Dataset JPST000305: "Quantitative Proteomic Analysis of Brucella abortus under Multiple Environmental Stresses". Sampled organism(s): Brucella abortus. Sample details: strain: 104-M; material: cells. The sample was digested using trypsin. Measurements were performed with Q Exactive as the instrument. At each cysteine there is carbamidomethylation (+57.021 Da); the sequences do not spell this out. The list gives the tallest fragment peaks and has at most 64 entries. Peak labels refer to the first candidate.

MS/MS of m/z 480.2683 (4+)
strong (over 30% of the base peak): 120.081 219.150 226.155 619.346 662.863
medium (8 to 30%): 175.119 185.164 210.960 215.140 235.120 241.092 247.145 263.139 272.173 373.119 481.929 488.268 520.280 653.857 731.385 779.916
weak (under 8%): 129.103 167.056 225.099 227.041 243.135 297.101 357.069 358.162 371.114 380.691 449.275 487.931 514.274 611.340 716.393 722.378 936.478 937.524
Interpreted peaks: 120.08 -> imm. F, 175.12 -> y1, 219.15 -> a2, 225.10 -> internal HS, 235.12 -> internal PH, 247.15 -> b2, 449.28 -> y7++, 487.93 -> y12+++, 520.28 -> y13+++, 619.35 -> y10++, 653.86 -> y11-H2O++, 662.86 -> y11++, 722.38 -> y12-H2O++, 731.39 -> y12++, 779.92 -> y13++
Rank 1: FVLPHSPQDRPAWLVR [probable, 90%]
Molecular formula: C90H136N26O21
Mass error: +3.5 ppm
Explained intensity: 61%
Cleavages seen: 7 of 15
Source protein: D-erythritol 1-phosphate dehydrogenase (eryB, Q2YIQ2)
Location: 90-105
Organism: Brucella abortus
Order not fixed by the main ion series: F1-V2, P7-D9, R10-V15